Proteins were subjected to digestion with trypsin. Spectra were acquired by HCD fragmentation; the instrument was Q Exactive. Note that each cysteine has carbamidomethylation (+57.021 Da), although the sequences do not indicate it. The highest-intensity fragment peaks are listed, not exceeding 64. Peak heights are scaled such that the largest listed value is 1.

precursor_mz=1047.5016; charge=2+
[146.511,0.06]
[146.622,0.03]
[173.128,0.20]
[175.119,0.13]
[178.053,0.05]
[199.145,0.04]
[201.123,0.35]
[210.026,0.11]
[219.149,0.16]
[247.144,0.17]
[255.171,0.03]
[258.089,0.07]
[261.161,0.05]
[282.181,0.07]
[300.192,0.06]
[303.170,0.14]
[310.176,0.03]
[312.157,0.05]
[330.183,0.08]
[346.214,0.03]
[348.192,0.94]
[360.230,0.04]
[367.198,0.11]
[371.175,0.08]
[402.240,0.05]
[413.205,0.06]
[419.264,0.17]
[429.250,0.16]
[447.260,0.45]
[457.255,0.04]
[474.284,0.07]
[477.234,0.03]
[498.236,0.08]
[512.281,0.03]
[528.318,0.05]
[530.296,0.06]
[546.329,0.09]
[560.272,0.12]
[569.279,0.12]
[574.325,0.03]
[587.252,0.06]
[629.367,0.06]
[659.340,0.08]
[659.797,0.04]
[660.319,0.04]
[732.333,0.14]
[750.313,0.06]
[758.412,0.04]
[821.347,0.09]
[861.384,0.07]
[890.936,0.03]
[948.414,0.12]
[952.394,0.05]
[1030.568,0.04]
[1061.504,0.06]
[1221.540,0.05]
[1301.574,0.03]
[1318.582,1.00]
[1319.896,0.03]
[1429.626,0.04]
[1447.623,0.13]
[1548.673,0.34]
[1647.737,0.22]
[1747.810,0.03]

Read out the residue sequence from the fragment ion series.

The precursor is at m/z 1047.5016, its charge is 2+, and its neutral mass is 2092.989 Da.

Take water plus a proton (19.018) as the start and read the y series from the C-terminus:
y2 310.176: +291.158 = possibly K + Y (order not shown)
y3 367.198: +57.022 = G
y4 498.236: +131.038 = M
y5 569.279: +71.043 = A
y6 732.333: +163.054 = Y
y7 861.384: +129.051 = E
y8 948.414: +87.030 = S
y9 1061.504: +113.090 = L/I
y10 1221.540: +160.036 = C(+57.02)
y11 1318.582: +97.042 = P
y12 1447.623: +129.041 = E
y13 1548.673: +101.050 = T
y14 1647.737: +99.064 = V
Subtracting the last y ion from MH+: 446.26 = residues not identified by this step

In the b series, reading runs from the N-terminus and begins at a proton (1.007):
b2 201.123: +200.116 = possibly L/I + S, or T + V (order not shown)
b3 348.192: +147.069 = F
b4 447.260: +99.068 = V
b5 546.329: +99.069 = V

Reading, N- to C-terminus: [gap 200.116]FVVTEPCLSEYAMG[gap 291.158] (unresolved stretches are given as masses). Read L as L or I.

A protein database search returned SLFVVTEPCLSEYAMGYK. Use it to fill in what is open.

200.116: SL, 200.116 by calculation
291.158: YK, 291.158 by calculation
Calculated mass 2092.985 Da; observed 2092.989 Da.

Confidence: 0.99
Interpreted peaks: 173.128 a2; 199.145 int. VV; 201.123 b2; 219.149 int. FV-CO; 247.144 int. FV; 258.089 int. PC; 261.161 int. LF; 282.181 int. VVT-H2O; 300.192 int. VVT; 310.176 y2; 330.183 b3-H2O; 346.214 int. FVV; 348.192 b3; 360.230 int. LFV; 367.198 y3; 371.175 int. PCL; 419.264 a4; 429.250 b4-H2O; 447.260 b4; 498.236 y4; 528.318 b5-H2O; 546.329 b5; 569.279 y5; 587.252 int. PCLSE; 629.367 b6-H2O; 659.797 y11++; 732.333 y6; 750.313 int. PCLSEY; 758.412 b7-H2O; 861.384 y7; 948.414 y8; 1061.504 y9; 1221.540 y10; 1318.582 y11; 1429.626 y12-H2O; 1447.623 y12; 1548.673 y13; 1647.737 y14